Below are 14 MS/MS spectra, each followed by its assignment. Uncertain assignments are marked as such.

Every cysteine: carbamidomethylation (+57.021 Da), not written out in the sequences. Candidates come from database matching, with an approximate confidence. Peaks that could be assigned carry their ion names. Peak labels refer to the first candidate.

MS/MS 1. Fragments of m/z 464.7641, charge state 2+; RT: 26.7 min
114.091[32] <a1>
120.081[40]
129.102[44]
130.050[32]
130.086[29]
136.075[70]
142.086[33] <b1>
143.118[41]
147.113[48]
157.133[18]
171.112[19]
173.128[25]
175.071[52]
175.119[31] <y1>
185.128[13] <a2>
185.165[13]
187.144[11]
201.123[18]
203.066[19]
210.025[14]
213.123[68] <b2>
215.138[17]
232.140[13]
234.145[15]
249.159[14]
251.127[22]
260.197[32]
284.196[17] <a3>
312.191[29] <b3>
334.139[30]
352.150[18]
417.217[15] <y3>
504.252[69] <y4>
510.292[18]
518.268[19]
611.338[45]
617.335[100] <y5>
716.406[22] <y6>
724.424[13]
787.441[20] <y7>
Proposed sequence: (ac)-VAVLSQNR
Conf.: 0.99
Next best: none in contention
Chemical formula: C39H69N13O13
Protein's organism: Homo sapiens
Neutral mass: 927.514 Da
Residues the ladder does not order: Q6-N7

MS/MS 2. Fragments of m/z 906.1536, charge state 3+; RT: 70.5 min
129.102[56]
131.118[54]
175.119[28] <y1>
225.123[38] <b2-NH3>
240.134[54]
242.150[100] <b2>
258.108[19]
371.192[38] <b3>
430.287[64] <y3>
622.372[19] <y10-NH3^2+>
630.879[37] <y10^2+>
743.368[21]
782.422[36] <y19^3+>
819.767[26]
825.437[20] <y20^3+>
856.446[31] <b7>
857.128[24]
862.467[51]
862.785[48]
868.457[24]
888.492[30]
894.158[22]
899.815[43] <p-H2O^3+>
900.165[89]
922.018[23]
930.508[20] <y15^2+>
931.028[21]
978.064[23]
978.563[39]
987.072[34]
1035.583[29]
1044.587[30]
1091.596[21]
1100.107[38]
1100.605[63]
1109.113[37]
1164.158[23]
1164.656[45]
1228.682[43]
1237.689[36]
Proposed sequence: LQEKEDLQELNDRLAVYIDRVR at M+1
Conf.: 0.90
Next best: none in contention
Chemical formula: C117H195N35O39
Protein's organism: Homo sapiens
Neutral mass: 2715.439 Da (M+1 peak)
Residues the ladder does not order: L1-Q2, K4-L7, Q8-D12, R13-D19, R20-V21

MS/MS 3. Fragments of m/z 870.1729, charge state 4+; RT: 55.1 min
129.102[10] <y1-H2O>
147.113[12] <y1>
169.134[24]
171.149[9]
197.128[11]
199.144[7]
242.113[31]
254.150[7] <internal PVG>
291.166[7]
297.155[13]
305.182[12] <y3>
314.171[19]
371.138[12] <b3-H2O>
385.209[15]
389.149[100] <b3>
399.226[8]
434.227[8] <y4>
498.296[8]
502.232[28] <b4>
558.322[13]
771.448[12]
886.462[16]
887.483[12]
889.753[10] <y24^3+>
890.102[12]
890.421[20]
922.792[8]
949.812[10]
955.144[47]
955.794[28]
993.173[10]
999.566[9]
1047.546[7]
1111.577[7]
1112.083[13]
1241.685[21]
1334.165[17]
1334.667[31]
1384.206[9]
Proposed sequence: (carb)-N(deam)VMLLPVGSADDGAHSQNEKLNRYNYIEGTK
Conf.: 0.60
Next best: another sequence or form, probability 0.40
Neutral mass: 3476.662 Da

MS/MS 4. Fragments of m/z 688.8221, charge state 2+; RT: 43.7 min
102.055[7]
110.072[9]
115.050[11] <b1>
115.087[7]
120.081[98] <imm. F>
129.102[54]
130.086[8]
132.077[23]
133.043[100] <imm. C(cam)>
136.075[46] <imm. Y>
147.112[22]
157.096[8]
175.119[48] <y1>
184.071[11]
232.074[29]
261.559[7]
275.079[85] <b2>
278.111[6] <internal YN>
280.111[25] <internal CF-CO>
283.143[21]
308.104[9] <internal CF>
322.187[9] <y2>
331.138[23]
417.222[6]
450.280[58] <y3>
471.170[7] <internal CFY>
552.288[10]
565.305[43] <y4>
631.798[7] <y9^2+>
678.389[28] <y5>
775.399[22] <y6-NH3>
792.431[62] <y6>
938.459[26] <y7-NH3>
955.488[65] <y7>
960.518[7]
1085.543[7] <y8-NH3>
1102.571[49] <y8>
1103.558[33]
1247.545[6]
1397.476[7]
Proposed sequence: (carb)-ACFYNLDKFR
Conf.: 0.99
Next best: none in contention
Chemical formula: C62H89N17O17S
Protein's organism: Homo sapiens
Neutral mass: 1375.630 Da
Residues the ladder does not order: none

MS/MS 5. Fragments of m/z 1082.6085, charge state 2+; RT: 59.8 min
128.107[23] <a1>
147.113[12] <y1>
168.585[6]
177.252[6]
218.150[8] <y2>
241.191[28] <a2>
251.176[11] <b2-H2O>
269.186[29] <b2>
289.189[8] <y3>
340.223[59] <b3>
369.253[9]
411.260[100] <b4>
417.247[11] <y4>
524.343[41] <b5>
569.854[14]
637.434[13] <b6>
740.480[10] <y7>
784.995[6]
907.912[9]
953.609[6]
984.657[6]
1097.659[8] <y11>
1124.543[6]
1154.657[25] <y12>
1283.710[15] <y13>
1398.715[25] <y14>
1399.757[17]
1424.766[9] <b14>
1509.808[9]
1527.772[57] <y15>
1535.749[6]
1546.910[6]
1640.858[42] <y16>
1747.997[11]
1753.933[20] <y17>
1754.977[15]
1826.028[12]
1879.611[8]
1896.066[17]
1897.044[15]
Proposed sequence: (ac)-LLAALLEDEGGSGRPLLQAAK
Conf.: 0.99
Next best: none in contention
Chemical formula: C95H162N26O31
Protein's organism: Homo sapiens
Neutral mass: 2163.202 Da
Residues the ladder does not order: L1-L2, G11-R14, P15-L17

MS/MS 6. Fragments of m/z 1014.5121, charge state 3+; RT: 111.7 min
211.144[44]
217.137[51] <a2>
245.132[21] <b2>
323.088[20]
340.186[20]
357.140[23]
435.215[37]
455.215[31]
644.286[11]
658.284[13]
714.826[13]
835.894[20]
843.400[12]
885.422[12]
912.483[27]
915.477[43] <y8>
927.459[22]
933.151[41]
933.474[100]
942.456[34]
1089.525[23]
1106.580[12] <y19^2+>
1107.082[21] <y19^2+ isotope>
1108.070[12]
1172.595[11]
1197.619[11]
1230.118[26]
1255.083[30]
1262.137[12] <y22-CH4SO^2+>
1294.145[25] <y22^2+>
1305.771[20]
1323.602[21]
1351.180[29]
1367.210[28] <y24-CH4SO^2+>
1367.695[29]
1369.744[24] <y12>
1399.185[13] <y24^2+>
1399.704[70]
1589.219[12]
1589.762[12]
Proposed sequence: IMPLEDMNEFTTHILEVINAHM(ox)VLSK
Conf.: 0.60
Next best: another sequence or form, probability 0.40
Neutral mass: 3040.514 Da

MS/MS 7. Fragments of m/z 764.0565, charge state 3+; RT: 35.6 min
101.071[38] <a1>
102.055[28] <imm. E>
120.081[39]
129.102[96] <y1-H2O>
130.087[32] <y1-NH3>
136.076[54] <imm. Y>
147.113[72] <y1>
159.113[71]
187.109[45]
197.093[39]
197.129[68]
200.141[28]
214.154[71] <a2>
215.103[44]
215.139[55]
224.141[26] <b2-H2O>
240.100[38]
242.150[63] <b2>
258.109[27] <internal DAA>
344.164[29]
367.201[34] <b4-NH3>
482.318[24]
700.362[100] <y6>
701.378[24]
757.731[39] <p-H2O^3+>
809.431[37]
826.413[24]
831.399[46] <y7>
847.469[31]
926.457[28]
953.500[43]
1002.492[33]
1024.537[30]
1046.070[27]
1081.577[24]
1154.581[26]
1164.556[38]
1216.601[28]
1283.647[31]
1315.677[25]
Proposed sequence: QLAAYIADKVDAAQMPQEAQK at M+1
Conf.: 0.60
Next best: another sequence or form, probability 0.40
Neutral mass: 2289.148 Da (M+1 peak)

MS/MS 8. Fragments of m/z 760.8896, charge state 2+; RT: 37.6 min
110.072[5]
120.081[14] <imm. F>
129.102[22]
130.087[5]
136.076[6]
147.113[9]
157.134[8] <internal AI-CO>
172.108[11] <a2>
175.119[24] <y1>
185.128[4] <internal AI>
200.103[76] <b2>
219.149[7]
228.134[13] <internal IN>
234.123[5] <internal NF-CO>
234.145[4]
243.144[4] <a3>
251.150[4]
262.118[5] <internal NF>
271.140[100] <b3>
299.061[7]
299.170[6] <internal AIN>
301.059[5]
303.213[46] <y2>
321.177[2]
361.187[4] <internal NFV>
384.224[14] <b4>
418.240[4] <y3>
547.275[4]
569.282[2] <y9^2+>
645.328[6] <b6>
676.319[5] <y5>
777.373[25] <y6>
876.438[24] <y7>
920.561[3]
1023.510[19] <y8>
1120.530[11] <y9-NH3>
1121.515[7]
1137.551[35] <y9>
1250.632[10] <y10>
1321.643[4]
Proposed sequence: (carb)-GVAINFVTEEDKR
Conf.: 0.99
Next best: none in contention
Chemical formula: C65H105N19O23
Protein's organism: Homo sapiens
Neutral mass: 1519.765 Da
Residues the ladder does not order: G1-V2

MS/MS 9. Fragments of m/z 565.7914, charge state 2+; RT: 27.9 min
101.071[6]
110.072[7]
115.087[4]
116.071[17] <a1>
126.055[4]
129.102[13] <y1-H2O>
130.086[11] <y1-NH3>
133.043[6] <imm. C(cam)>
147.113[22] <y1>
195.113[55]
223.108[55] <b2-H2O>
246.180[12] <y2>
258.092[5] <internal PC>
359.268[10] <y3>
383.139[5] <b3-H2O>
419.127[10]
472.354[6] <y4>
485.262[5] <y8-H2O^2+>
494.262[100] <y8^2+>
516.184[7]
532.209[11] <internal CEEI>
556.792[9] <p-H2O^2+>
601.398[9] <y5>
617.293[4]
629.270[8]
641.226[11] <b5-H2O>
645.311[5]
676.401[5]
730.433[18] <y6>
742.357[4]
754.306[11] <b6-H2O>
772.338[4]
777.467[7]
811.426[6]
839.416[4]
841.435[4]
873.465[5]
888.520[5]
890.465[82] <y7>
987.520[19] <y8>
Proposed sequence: (ac)-TPCEEILVK
Conf.: 0.99
Next best: none in contention
Chemical formula: C49H83N11O17S
Protein's organism: Homo sapiens
Neutral mass: 1129.568 Da
Residues the ladder does not order: none

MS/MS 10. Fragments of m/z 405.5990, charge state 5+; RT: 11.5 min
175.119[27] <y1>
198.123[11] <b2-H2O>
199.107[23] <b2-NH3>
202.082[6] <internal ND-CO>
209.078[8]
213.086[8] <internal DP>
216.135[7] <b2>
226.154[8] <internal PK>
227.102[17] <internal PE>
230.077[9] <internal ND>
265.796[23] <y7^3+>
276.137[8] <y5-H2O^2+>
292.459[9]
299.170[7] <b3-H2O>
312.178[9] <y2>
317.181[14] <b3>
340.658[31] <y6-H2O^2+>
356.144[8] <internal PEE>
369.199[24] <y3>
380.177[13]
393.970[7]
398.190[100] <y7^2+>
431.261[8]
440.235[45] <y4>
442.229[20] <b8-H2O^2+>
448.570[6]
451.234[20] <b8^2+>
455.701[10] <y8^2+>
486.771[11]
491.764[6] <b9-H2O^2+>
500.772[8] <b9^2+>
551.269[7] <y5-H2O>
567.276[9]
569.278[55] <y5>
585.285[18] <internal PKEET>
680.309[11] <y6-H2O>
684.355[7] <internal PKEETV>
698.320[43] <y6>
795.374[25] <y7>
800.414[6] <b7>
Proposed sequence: KSTPKEETVNDPEEAGHR
Conf.: 0.99
Next best: none in contention
Chemical formula: C83H134N26O33
Protein's organism: Homo sapiens
Neutral mass: 2022.959 Da
Residues the ladder does not order: K1-S2, P4-E7

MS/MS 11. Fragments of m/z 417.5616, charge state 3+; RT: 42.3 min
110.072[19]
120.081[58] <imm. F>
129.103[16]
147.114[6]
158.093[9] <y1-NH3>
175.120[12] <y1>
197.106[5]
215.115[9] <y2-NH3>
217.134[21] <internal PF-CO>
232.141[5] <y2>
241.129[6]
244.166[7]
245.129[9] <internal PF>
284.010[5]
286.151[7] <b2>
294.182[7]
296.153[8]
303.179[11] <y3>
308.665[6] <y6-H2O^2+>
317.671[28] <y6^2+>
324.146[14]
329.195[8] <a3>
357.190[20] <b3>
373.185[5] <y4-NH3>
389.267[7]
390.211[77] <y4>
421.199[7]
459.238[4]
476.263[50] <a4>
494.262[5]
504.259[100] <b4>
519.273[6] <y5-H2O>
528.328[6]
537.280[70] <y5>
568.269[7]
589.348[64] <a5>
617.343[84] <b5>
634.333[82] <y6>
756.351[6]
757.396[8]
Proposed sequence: REAFLPFSAGR
Conf.: 0.99
Next best: none in contention
Chemical formula: C57H87N17O15
Protein's organism: Homo sapiens
Neutral mass: 1249.663 Da
Residues the ladder does not order: R1-E2

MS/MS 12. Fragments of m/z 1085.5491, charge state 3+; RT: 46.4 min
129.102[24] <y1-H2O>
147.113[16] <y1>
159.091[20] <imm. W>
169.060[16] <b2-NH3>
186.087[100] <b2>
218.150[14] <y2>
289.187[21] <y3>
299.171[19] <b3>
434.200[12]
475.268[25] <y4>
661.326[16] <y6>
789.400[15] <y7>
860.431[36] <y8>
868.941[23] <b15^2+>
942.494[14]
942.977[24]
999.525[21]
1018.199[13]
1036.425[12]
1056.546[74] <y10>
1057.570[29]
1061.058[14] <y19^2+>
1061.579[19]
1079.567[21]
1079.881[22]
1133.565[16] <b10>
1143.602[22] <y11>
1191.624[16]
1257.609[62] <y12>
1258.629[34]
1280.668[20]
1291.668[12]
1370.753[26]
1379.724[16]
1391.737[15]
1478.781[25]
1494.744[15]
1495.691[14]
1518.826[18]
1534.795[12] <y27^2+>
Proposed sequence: GQLSDDEKFLFVDKNFINSPVAQADWAAK at M+1
Conf.: 0.90
Next best: none in contention
Chemical formula: C148H221N37O46
Protein's organism: Homo sapiens
Neutral mass: 3253.625 Da (M+1 peak)
Residues the ladder does not order: G1-Q2, S4-L10, F11-N15, F16-I17, P20-V21, A24-D25

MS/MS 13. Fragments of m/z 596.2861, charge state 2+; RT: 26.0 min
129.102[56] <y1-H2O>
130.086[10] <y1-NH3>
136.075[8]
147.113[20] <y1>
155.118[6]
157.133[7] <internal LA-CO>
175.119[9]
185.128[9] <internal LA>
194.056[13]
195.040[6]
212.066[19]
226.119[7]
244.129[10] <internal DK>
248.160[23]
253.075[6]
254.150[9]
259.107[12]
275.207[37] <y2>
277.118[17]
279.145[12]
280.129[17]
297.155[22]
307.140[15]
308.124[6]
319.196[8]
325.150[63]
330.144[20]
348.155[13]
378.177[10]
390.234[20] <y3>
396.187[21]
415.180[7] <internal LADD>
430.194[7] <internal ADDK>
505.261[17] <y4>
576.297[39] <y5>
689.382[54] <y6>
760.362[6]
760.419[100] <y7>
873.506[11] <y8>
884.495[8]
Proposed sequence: (carb)-N(deam)CLALADDKK
Conf.: 0.98
Next best: none in contention
Chemical formula: C48H82N14O19S
Protein's organism: Homo sapiens
Neutral mass: 1190.558 Da
Residues the ladder does not order: N1-C2

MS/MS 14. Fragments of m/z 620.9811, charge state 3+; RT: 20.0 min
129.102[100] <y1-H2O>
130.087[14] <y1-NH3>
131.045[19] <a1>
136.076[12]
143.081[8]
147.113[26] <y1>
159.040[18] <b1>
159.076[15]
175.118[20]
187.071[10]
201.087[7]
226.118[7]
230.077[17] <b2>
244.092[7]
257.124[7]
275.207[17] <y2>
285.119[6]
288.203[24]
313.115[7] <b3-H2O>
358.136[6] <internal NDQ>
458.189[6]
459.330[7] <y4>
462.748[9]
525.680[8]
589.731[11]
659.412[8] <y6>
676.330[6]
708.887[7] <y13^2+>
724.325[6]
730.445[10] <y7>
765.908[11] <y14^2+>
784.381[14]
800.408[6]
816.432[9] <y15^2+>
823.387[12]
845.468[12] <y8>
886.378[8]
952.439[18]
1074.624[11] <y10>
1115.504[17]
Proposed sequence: (carb)-DATNDQVTKDAAEAIKK
Conf.: 0.99
Next best: none in contention
Chemical formula: C76H129N23O31
Protein's organism: Homo sapiens
Neutral mass: 1859.921 Da
Residues the ladder does not order: D5-V7, T8-K9, A12-E13, A14-I15

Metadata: organism=Homo sapiens. Proteolysis: trypsin. The peptide ions were fragmented by HCD.